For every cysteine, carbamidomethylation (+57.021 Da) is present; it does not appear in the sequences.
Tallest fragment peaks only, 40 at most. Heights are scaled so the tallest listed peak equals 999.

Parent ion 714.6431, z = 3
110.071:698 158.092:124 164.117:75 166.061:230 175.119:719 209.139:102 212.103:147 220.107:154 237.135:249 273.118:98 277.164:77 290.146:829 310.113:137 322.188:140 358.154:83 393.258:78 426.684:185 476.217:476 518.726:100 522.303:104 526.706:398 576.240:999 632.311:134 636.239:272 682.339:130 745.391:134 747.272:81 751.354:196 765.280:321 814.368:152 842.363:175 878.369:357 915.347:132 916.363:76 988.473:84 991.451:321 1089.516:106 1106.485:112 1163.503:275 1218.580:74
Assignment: VHK(me2)ECCHGDLLECADDR
Assignment confidence: fairly confident, 90%
Elemental formula: C85H136N28O31S3
Calculated monoisotopic mass: 2140.9088 Da
Mass error: -0.6 ppm
Bond coverage: 14 of 16
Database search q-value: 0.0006
Organism: Bos taurus
Neutral mass: 2140.907 Da
Fragment assignments:
110.07,imm(H)
158.09,y_1-NH3
175.12,y_1
209.14,a_2
237.14,b_2
273.12,y_2-NH3
290.15,y_2
310.11,y_5-NH3(2+)
393.26,b_3
476.22,y_4
518.73,b_8(2+)
522.30,b_4
576.24,b_9(2+)
636.24,y_5
682.34,b_5
747.27,y_6-H2O
765.28,y_6
814.37,a_6
842.36,b_6
878.37,y_7
991.45,y_8
1106.49,y_9
1163.50,y_10

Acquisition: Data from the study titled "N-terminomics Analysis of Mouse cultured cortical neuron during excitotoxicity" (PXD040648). The sample was taken from Mus musculus. Experimental condition: strain: C57BL/6; material: primary cortical neurons (embryonic, 7 days in vitro); medium: neurobasal medium with B27; extract: N-terminal peptide enrichment (TAILS); fraction: fraction 2. Proteolysis was carried out with trypsin. Fragmentation by HCD; spectra measured on LTQ Orbitrap.